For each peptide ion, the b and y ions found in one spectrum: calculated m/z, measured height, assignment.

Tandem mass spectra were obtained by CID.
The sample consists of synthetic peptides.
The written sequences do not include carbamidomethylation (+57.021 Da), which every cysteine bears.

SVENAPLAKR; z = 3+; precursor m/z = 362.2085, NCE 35
449.759;1.00 y8^2
187.108;0.58 b2
187.629;0.58 y3^2
499.293;0.11 y9^2
584.388;0.06 y5
316.150;0.05 b3
175.119;0.04 y1
244.171;0.02 y4^2
374.251;0.01 y3
455.753;0.01 b9^2
501.230;0.01 b5
655.425;0.01 y6
303.214;0.01 y2
487.335;0.01 y4
598.283;0.01 b6
769.468;0.01 y7
711.367;0.01 b7
152.111;0.01 y2^2
782.404;0.01 b8

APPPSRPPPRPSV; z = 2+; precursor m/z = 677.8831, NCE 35
749.430;1.00 y7
527.301;0.76 b10^2
606.336;0.51 b6
593.838;0.50 y11^2
642.365;0.47 y12^2
619.344;0.30 b12^2
1089.616;0.17 y10
545.312;0.14 y10^2
1186.669;0.11 y11
575.828;0.10 b11^2
555.325;0.06 y5
1053.595;0.05 b10
652.378;0.04 y6
266.150;0.04 b3
800.441;0.03 b8
302.171;0.03 y3
992.564;0.03 y9
496.785;0.02 y9^2
453.269;0.02 y8^2
703.389;0.02 b7
449.251;0.01 b9^2
375.219;0.01 y7^2
897.494;0.01 b9
363.203;0.01 b4
1237.680;0.01 b12
352.198;0.01 b7^2
303.672;0.01 b6^2
458.272;0.01 y4
205.118;0.01 y2

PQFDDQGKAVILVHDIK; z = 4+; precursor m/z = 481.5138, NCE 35
555.286;1.00 b15^3
260.197;0.20 y2
603.241;0.11 b5
512.283;0.10 y4
656.848;0.07 b12^2
566.646;0.05 y15^3
611.351;0.05 y5
440.938;0.05 y12^3
600.306;0.05 b11^2
226.119;0.05 b2
543.764;0.04 b10^2
592.981;0.04 b16^3
517.623;0.04 y14^3
242.150;0.03 y6^3
375.224;0.03 y3
362.721;0.03 y6^2
724.435;0.02 y6
609.332;0.02 y16^3
494.230;0.02 b9^2
488.214;0.02 b4
419.263;0.02 y7^2
504.316;0.02 y9^2
256.645;0.02 y4^2
706.383;0.02 b13^2
596.874;0.02 y11^2
731.299;0.02 b6
568.364;0.01 y10^2
458.712;0.01 b8^2
398.252;0.01 y11^3
306.179;0.01 y5^2
373.187;0.01 b3
147.113;0.01 y1
788.321;0.01 b7
718.417;0.01 y13^2
916.416;0.01 b8
379.245;0.01 y10^3
312.867;0.01 y8^3
171.432;0.01 y4^3
849.465;0.01 y15^2
279.845;0.01 y7^3
837.519;0.01 y7
987.453;0.01 b9
204.455;0.01 y5^3
832.426;0.01 b15^2
1086.521;0.01 b10
188.116;0.01 y3^2
1007.625;0.01 y9
1199.605;0.01 b11
774.912;0.01 b14^2
936.588;0.01 y8
913.494;0.01 y16^2

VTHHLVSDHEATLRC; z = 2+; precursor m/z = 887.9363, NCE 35
1187.547;1.00 y10
1088.479;1.00 y9
787.878;0.77 y13^2
1300.631;0.57 y11
798.916;0.53 b14^2
719.349;0.46 y12^2
687.394;0.41 b6
620.318;0.40 y5
588.325;0.39 b5
1437.690;0.34 y12
475.241;0.23 b4
1001.447;0.19 y8
1155.554;0.19 b10
838.402;0.17 y14^2
749.361;0.14 y6
549.281;0.13 y4
1026.512;0.10 b9
1226.591;0.09 b11
338.182;0.08 b3
448.234;0.07 y3
774.426;0.06 b7
1440.723;0.05 b13
335.150;0.04 y2
1327.639;0.03 b12
889.453;0.01 b8
613.799;0.01 b11^2
594.277;0.01 y10^2
664.323;0.01 b12^2
720.865;0.01 b13^2
578.281;0.01 b10^2
1574.749;0.01 y13
1675.797;0.01 y14
501.227;0.01 y8^2

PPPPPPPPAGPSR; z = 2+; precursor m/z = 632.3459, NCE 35
535.293;1.00 y11^2
438.240;0.31 y9^2
583.819;0.23 y12^2
584.315;0.23 y6
486.767;0.16 y10^2
875.473;0.06 y9
1069.579;0.05 y11
341.188;0.05 y7^2
389.714;0.04 y8^2
972.526;0.02 y10
681.368;0.02 y7
778.421;0.02 y8
195.113;0.01 b2
262.151;0.01 y2
1002.541;0.01 b11
1089.573;0.01 b12
777.429;0.01 b8
292.661;0.01 y6^2
905.488;0.01 b10
416.225;0.01 y4
359.204;0.01 y3
848.466;0.01 b9
680.377;0.01 b7
1166.632;0.01 y12
389.218;0.01 b4

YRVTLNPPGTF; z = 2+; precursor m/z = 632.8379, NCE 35
518.261;1.00 y5
747.415;0.94 b6
550.298;0.35 b10^2
421.208;0.07 y4
844.468;0.05 b7
419.240;0.03 b3
520.288;0.03 b4
422.737;0.02 b7^2
945.504;0.02 y9
998.542;0.02 b9
1099.589;0.02 b10
320.172;0.02 b2
471.264;0.02 b8^2
267.134;0.02 y2
745.388;0.01 y7
846.436;0.01 y8
499.775;0.01 b9^2
374.211;0.01 b6^2
941.520;0.01 b8
632.304;0.01 y6
317.190;0.01 b5^2
1101.605;0.01 y10
633.372;0.01 b5